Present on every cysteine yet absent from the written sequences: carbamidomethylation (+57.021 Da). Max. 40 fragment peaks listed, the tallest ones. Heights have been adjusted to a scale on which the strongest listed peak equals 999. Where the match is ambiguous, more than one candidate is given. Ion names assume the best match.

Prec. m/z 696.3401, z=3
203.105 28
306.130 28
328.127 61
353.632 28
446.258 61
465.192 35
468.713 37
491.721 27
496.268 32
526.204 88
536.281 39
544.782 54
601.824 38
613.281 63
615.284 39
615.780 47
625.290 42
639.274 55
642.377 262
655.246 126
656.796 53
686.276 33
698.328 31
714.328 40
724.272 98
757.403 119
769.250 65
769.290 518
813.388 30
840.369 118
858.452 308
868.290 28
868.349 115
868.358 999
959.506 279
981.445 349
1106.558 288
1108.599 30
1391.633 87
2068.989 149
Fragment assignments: y4 at 446.258; y6 +PV at 642.377; y7 +D at 757.403; y8 +T at 858.452; y9 +T at 959.506; y10 +F at 1106.558; b4 at 526.204; b5 +E at 655.246; b5++ at 328.127; b6 +N at 769.290; b7 +V at 868.358; b8 +I at 981.445; b10++ +FT at 615.284; y10-H2O++ at 544.782; b11-H2O++ at 656.796; int FTTD at 465.192; b10++ iso1 at 615.780
Sequence: HLDCENVIFTTDPVEAVK
Confidence: 0.99
Chemical formula: C91H143N23O31S
Intensity explained: 75%
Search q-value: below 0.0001
Protein: Ornithine carbamoyltransferase (arcB, B2UML6)
Protein's organism: Akkermansia muciniphila
Measured neutral mass: 2085.998 Da
Stretches of unproven order: H1-C4, P13-V14, E15-K18

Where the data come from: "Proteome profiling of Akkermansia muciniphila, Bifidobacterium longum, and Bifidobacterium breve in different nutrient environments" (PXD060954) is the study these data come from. The sample was taken from Akkermansia muciniphila ATCC BAA-835. The study asks how glycans shape growth and protein expression of Akkermansia muciniphila, Bifidobacterium breve and Bifidobacterium longum in monoculture and pairwise co-culture. Cultures were grown anaerobically for 24 h in BHI base medium alone or with glucose + N-acetylglucosamine, mucin or arabinoxylan, with three biological replicates each, and analysed by label-free proteomics. Conditions of this sample: strain: ATCC BAA-835; treatment: monoculture; medium: BHI base medium; material: cell pellet; time: 24 h. Digestion enzyme: trypsin. Tandem mass spectra were obtained on timsTOF Pro.